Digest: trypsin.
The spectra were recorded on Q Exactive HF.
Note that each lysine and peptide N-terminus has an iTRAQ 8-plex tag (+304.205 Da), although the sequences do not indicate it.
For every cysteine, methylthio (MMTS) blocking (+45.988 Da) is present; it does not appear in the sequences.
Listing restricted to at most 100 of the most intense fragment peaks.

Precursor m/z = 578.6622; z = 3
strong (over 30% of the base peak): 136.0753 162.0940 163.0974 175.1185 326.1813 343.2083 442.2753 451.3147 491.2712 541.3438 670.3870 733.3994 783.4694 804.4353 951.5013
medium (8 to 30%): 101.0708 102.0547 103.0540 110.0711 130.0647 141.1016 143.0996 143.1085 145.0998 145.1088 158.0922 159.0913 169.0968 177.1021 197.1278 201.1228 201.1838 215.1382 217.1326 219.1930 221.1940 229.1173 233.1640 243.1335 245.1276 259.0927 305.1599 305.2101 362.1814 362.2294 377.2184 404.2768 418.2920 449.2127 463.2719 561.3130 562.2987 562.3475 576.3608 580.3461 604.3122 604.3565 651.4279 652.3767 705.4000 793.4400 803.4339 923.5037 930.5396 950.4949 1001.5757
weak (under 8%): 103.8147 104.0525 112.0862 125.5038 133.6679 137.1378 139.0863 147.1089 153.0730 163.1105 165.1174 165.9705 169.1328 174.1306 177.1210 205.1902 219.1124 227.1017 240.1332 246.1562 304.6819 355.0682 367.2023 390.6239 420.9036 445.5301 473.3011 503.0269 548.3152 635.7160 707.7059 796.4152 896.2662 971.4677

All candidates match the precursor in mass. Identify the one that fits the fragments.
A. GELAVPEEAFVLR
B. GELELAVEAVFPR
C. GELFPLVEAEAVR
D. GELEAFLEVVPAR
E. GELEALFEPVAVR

GELEAFLEVVPAR, option D.

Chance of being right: 0.99
Fragment assignments: 175.1185 is y1; 246.1562 is y2; 343.2083 is y3; 442.2753 is y4; 541.3438 is y5; 670.3870 is y6; 783.4694 is y7; 930.5396 is y8; 1001.5757 is y9; 362.2294 is b1; 491.2712 is b2; 604.3565 is b3; 733.3994 is b4; 804.4353 is b5; 951.5013 is b6; 158.0922 is y1-NH3; 326.1813 is y3-NH3; 652.3767 is y6-H2O; 576.3608 is a3; 141.1016 is internal PA-CO; 169.0968 is internal PA; 169.1328 is internal VP-CO; 197.1278 is internal VP; 201.1228 is internal EV-CO; 215.1382 is internal EL-CO; 219.1124 is internal AF; 229.1173 is internal EV; 243.1335 is internal EL; 102.0547 is Imm-E; 112.0862 is Imm-R-NH3; 305.2101 is intact tag